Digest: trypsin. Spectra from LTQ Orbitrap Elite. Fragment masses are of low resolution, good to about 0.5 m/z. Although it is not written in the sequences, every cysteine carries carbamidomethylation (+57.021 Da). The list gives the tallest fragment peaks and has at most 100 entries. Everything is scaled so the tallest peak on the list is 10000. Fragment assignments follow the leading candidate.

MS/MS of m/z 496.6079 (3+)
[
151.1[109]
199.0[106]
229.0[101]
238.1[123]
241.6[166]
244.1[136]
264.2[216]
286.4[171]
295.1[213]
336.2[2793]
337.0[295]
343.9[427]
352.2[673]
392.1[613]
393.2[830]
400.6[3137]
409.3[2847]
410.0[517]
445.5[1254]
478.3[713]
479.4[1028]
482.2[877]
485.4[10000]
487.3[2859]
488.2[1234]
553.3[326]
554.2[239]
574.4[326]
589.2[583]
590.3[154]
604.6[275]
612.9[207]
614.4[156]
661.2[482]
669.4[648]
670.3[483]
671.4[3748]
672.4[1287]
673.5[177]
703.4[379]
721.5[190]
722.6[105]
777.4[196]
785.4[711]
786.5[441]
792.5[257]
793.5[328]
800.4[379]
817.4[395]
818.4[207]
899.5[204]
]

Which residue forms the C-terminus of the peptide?
K, lysine.

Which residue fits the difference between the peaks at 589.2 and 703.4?
For a gap of 114.2, the match is asparagine (N), with residue mass 114.0.

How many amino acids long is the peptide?
Number of residues: 12.

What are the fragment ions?
151.1 = y1+ +K(+4), 264.2 = y2+ +I, 574.4 = y4+ +FY, 671.4 = y5+ +P, 336.2 = y5++, 785.4 = y6+ +N, 393.2 = y6++, 899.5 = y7+ +N, 485.4 = y8++ +A, 589.2 = b5+, 295.1 = b5++, 703.4 = b6+ +N, 352.2 = b6++, 817.4 = b7+ +N, 612.9 = b10++ +PFY, 800.4 = b7-NH3+, 400.6 = b7-H2O++ or b7-NH3++, 409.3 = b7++ or y3-H2O+, 590.3 = b5+ iso1, 672.4 = y5+ iso1, 786.5 = y6+ iso1, 818.4 = b7+ iso1

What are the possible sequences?
  K(+4)QEQANNPFYIK(+4)	near certain

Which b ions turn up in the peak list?
b5, b6, b7 and b10.

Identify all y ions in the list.
y1, y2, y4, y5, y6, y7 and y8.

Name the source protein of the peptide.
AP-3 complex subunit delta-1 (AP3D1, O14617), residues 673 to 684.